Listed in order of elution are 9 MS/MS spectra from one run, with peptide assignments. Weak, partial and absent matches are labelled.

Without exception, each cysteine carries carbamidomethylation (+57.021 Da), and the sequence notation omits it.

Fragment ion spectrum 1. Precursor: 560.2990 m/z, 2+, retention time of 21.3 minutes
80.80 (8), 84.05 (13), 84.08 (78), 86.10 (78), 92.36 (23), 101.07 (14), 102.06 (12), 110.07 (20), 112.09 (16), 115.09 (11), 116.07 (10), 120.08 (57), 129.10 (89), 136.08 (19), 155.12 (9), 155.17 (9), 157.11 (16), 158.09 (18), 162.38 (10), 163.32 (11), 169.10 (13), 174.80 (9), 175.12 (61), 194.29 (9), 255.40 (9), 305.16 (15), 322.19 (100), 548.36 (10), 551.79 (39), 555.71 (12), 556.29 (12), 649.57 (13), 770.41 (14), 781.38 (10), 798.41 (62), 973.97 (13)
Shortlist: {"RNEGVIEFR": 0.65}
Ion assignments:
mz,ion
84.05,E-H2O immonium
86.10,L/I immonium
102.06,E immonium
112.09,R-NH3 immonium
120.08,F immonium
157.11,y1-H2O
158.09,y1-NH3
175.12,y1
305.16,y2-NH3
322.19,y2
551.79,prec-NH3++
556.29,b5
770.41,a7
781.38,b7-NH3
798.41,b7

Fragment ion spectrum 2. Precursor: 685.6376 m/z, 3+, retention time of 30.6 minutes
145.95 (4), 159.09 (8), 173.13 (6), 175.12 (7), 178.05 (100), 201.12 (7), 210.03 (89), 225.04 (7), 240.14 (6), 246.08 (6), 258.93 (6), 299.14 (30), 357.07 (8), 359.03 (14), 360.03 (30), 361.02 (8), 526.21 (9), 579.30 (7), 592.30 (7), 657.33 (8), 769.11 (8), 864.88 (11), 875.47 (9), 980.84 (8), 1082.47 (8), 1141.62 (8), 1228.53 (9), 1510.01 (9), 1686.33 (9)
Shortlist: not identified

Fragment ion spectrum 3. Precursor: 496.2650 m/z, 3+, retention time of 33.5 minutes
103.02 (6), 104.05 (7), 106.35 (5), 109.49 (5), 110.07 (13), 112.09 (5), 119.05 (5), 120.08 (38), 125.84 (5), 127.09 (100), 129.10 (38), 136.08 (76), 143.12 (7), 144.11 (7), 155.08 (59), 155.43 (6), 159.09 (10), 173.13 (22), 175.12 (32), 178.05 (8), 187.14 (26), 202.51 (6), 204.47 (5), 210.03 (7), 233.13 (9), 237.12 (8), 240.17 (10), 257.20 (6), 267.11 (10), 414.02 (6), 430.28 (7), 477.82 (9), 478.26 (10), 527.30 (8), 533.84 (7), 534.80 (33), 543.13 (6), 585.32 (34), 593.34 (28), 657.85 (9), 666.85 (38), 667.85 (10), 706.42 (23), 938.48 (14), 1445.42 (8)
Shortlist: {"GPYTITYFGVRGR": 0.90}
Ion assignments:
mz,ion
112.09,R-NH3 immonium
120.08,F immonium
127.09,a2
136.08,Y immonium
155.08,b2
175.12,y1
478.26,y8++
527.30,y5-NH3
534.80,y9++
585.32,y10++
657.85,y11-H2O++
666.85,y11++
938.48,y8-NH3

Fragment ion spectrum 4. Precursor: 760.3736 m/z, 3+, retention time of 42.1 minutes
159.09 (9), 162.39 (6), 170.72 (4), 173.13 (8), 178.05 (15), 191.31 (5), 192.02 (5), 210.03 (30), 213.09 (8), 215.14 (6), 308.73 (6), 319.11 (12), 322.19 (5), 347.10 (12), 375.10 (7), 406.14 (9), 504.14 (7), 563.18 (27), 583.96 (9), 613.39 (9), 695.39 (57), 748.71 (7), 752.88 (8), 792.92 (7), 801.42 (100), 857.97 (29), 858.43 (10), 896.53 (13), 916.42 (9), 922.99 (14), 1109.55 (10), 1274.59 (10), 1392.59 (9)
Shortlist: no reliable match

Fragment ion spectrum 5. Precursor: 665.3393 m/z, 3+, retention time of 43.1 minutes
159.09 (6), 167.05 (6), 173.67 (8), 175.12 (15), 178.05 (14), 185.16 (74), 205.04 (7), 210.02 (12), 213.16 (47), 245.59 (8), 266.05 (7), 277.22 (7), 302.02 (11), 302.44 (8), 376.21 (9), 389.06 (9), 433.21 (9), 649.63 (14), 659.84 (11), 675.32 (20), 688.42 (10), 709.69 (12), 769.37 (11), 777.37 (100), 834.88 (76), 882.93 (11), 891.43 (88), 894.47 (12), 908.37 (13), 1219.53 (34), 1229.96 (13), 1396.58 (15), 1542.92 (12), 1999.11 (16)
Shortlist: {"VLLDGFISEGECRELTR": 0.90}
Ion assignments:
mz,ion
175.12,y1
185.16,a2
213.16,b2
433.21,LDGF internal
675.32,y11++
777.37,y13++
834.88,y14++
891.43,y15++
1219.53,y10-NH3

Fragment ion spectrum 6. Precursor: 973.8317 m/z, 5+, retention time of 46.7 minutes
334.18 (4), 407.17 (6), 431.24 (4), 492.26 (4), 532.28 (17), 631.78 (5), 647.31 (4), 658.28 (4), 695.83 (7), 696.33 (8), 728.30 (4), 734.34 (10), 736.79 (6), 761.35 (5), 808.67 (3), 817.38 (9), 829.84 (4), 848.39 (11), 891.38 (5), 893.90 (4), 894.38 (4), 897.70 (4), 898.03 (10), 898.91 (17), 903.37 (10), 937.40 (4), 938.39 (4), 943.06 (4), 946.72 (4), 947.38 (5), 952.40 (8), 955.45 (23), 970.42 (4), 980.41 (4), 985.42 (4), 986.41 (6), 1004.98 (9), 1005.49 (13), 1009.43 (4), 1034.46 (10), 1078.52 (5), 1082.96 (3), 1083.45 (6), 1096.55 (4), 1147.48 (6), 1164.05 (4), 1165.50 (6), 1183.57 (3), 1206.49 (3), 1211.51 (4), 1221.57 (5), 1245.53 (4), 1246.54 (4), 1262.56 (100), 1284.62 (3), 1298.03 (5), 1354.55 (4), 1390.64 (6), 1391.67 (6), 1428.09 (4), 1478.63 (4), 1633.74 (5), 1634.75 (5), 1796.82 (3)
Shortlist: not identified

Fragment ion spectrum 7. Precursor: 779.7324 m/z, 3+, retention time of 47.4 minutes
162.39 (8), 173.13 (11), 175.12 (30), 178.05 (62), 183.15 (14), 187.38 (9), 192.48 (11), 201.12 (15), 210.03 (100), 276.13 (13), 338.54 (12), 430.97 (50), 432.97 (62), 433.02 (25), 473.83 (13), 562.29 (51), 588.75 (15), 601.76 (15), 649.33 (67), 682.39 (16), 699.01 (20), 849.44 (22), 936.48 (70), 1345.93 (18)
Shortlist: unknown

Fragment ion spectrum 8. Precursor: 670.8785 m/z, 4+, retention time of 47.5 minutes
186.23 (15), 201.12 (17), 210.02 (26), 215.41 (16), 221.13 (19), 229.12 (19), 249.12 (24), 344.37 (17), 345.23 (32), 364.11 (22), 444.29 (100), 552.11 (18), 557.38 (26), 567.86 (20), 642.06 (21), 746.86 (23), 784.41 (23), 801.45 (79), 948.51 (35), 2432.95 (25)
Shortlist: unknown

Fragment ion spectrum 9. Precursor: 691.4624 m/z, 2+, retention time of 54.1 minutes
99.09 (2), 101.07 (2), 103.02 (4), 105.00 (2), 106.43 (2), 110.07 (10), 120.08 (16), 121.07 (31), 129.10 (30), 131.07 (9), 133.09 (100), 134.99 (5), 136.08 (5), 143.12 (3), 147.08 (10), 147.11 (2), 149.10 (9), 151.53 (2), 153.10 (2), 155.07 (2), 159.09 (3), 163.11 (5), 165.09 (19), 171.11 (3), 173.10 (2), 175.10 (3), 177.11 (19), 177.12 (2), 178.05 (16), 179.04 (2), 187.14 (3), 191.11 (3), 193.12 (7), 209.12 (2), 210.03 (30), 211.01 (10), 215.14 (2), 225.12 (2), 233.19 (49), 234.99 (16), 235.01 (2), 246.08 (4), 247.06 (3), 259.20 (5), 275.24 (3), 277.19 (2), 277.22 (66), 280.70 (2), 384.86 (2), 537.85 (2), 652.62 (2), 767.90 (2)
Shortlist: unknown

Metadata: Species sampled: Salmo salar. The study tested how diets with graded levels of black soldier fly larvae meal or paste, replacing part of the protein of a fishmeal and plant protein control diet, affect gut health, immune response and the skin mucus proteome of pre-smolt Atlantic salmon. Seven diets (two controls, three larvae meal levels, two larvae paste levels) were fed to triplicate tanks for seven weeks, and skin mucus from three fish per diet was analysed by label-free proteomics. Sample details: material: skin mucus; time: 7 weeks of feeding. Proteolytic enzyme: trypsin. Precursors were fragmented using HCD; instrument: Q Exactive.